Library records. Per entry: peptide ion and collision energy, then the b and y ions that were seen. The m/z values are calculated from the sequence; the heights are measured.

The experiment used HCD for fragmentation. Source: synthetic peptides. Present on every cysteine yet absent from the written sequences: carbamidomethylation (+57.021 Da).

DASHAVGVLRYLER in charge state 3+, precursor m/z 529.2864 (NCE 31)
175.119/23 = y1, 187.071/13 = b2, 274.103/3 = b3, 304.162/1 = y2, 411.162/9 = b4, 417.246/2 = y3, 474.785/2 = y7 2+, 482.199/9 = b5,
503.296/21 = y8 2+, 552.830/38 = y9 2+, 580.309/5 = y4, 581.268/3 = b6, 585.307/2 = b11 2+, 588.348/100 = y10 2+, 638.289/2 = b7, 641.849/2 = b12 2+,
656.878/41 = y11 2+, 700.394/40 = y12 2+, 706.370/9 = b13 2+, 735.912/1 = y13 2+, 736.410/2 = y5, 737.358/3 = b8

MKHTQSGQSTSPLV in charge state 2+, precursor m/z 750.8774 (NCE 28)
118.086/1 = y1, 231.170/13 = y2, 260.143/6 = b2, 328.223/100 = y3, 397.202/2 = b3, 415.255/17 = y4, 493.230/3 = b9 2+, 498.249/5 = b4,
543.753/1 = b10 2+, 587.269/21 = b11 2+, 621.310/5 = y12 2+, 626.308/7 = b5, 635.796/17 = b12 2+, 685.357/2 = y13 2+, 692.338/26 = b13 2+, 713.340/5 = b6,
770.361/2 = b7, 788.415/2 = y8, 898.420/12 = b8, 985.452/8 = b9, 1086.500/12 = b10, 1104.553/1 = y11, 1173.532/54 = b11, 1241.612/6 = y12

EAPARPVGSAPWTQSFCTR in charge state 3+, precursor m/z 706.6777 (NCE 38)
175.119/24 = y1, 201.087/10 = b2, 276.167/12 = y2, 292.136/3 = y4 2+, 298.140/3 = b3, 436.197/20 = y3, 525.278/12 = b5, 583.266/35 = y4,
591.772/8 = y9 2+, 670.298/84 = y5, 798.356/64 = y6, 865.453/19 = b9, 899.404/100 = y7, 936.490/68 = b10, 959.473/27 = y17 2+, 1085.483/38 = y8,
1182.536/25 = y9

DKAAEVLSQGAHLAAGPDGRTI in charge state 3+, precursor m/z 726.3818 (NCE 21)
244.129/4 = b2, 315.166/2 = b3, 329.680/1 = y6 2+, 386.203/2 = b4, 446.272/3 = y4, 515.246/2 = b5, 554.299/2 = y11 2+, 589.817/1 = y12 2+,
604.307/3 = b12 2+, 614.314/2 = b6, 618.328/2 = y13 2+, 658.352/3 = y6, 660.849/6 = b13 2+, 682.357/1 = y14 2+, 696.367/7 = b14 2+, 715.373/5 = y7,
725.873/100 = y15 2+, 731.886/10 = b15 2+, 760.397/6 = b16 2+, 782.416/8 = y16 2+, 786.410/4 = y8, 831.950/5 = y17 2+, 857.448/4 = y9, 866.437/5 = b18 2+,
896.471/5 = y18 2+, 931.990/6 = y19 2+, 967.508/13 = y20 2+, 970.532/2 = y10, 1070.548/1 = b11

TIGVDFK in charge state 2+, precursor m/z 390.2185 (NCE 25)
147.113/8 = y1, 215.139/19 = b2, 294.181/19 = y2, 339.695/2 = y6 2+, 409.208/6 = y3, 565.298/100 = y5, 678.382/5 = y6

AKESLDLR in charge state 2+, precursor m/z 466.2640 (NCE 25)
175.119/3 = y1, 200.139/32 = b2, 288.203/65 = y2, 329.182/12 = b3, 403.230/5 = y3, 416.214/2 = b4, 430.745/25 = y7 2+, 516.314/6 = y4,
529.298/2 = b5, 603.346/34 = y5, 644.325/27 = b6, 732.389/100 = y6, 757.409/1 = b7, 860.484/1 = y7

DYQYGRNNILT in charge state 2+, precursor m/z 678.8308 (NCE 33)
120.066/13 = y1, 233.150/38 = y2, 279.098/29 = b2, 407.156/29 = b3, 449.196/2 = b7 2+, 506.218/23 = b8 2+, 562.760/12 = b9 2+, 570.219/6 = b4,
619.302/2 = b10 2+, 627.241/1 = b5, 730.421/2 = y6, 783.342/6 = b6, 787.442/29 = y7, 897.385/10 = b7, 950.505/42 = y8, 1011.428/100 = b8,
1078.564/12 = y9, 1124.512/53 = b9, 1237.596/4 = b10

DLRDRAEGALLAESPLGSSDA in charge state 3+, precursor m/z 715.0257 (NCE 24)
205.082/38 = y2, 229.118/27 = b2, 292.114/32 = y3, 379.146/10 = y4, 436.167/22 = y5, 549.289/14 = b10 2+, 605.831/36 = b11 2+, 641.349/38 = b12 2+,
646.304/32 = y7, 705.870/63 = b13 2+, 733.336/24 = y8, 749.386/97 = b14 2+, 854.455/100 = b16 2+, 882.966/48 = b17 2+, 926.482/25 = b18 2+, 969.998/21 = b19 2+